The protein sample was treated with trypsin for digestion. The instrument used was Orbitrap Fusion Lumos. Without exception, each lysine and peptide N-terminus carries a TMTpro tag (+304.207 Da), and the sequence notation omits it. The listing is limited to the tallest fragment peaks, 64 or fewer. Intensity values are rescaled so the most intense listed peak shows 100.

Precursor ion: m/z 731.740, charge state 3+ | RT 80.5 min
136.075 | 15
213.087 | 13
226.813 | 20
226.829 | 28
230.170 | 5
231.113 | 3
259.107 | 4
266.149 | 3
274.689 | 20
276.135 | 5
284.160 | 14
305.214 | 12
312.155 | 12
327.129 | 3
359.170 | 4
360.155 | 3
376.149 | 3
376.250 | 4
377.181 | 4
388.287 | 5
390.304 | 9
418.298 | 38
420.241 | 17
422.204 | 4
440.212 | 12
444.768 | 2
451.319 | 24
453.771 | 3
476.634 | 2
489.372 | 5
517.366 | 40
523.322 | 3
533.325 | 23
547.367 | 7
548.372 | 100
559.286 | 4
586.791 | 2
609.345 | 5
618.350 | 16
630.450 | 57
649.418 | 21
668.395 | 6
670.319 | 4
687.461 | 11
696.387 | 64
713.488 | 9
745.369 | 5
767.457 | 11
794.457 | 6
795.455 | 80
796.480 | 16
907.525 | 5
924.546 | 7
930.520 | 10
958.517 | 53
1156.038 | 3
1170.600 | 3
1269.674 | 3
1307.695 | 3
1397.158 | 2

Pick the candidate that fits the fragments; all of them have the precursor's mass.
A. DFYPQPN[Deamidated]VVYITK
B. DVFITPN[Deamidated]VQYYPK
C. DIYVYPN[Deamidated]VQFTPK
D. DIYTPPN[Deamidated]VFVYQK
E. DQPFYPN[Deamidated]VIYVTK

C.

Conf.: probable
Fragment annotation:
136.08  immonium Y
213.09  int. PN[Deamidated]
274.69  y2++
276.14  int. QF
305.21  tag ion
312.16  int. PN[Deamidated]V
359.17  int. QFT-H2O
376.15  int. YPN[Deamidated]
377.18  int. QFT
420.24  b1
440.21  int. PN[Deamidated]VQ
451.32  y1
453.77  y5-H2O++
533.33  b2
548.37  y2
609.35  y8-H2O++
618.35  y8++
649.42  y3
668.40  a3
696.39  b3
767.46  a4
795.46  b4
796.48  y4
907.53  y5-NH3
924.55  y5
930.52  a5
958.52  b5
1170.60  b7
1269.67  b8